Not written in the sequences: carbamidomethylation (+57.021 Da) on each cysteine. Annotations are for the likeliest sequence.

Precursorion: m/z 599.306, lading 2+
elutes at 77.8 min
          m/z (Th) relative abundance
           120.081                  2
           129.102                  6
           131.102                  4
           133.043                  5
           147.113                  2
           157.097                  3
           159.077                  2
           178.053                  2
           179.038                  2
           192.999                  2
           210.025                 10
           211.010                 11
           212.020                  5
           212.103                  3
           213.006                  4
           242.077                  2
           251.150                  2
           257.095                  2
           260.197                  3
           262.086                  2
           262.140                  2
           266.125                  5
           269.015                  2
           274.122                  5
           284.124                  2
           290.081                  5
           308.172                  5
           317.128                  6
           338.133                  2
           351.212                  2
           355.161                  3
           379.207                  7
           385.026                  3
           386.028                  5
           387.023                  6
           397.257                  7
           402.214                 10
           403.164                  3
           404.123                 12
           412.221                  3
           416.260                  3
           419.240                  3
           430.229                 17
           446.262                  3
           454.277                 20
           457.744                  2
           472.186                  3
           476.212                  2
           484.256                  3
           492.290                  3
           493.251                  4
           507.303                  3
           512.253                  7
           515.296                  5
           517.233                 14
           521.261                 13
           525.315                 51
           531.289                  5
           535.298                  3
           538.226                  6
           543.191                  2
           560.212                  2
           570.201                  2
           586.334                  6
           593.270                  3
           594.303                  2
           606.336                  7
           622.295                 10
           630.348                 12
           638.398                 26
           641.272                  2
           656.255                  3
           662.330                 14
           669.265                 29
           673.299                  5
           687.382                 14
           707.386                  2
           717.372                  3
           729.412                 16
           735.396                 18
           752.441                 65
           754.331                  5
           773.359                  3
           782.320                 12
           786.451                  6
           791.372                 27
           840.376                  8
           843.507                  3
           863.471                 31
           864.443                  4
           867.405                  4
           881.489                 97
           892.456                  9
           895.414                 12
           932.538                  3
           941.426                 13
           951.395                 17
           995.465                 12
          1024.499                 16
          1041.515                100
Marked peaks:
* 1041.515 = y9
* 881.489 = y8
* 752.441 = y7
* 525.315 = y5
* 863.471 = y8-H2O
* 638.398 = y6
* 454.277 = y4
* 521.261 = y9²⁺
* 404.123 = int CEN
* 379.207 = int IAGH
* 397.257 = y3
* 512.253 = y9-H2O²⁺
* 317.128 = b2
* 129.102 = a1
* 290.081 = int CE
* 673.299 = b5
* 266.125 = int AGH
* 308.172 = int GHL
* 133.043 = immonium C(cam)
* 260.197 = y2
* 157.097 = b1
* 262.086 = int CE-CO
* 251.150 = int HL
* 560.212 = b4
* 147.113 = y1
* 543.191 = b4-NH3
Best candidate: (+43.01)-LCENIAGHLK, medium, 80%

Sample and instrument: Sampled organism(s): Homo sapiens. Digested with trypsin. Mass spectrometer used: Q Exactive.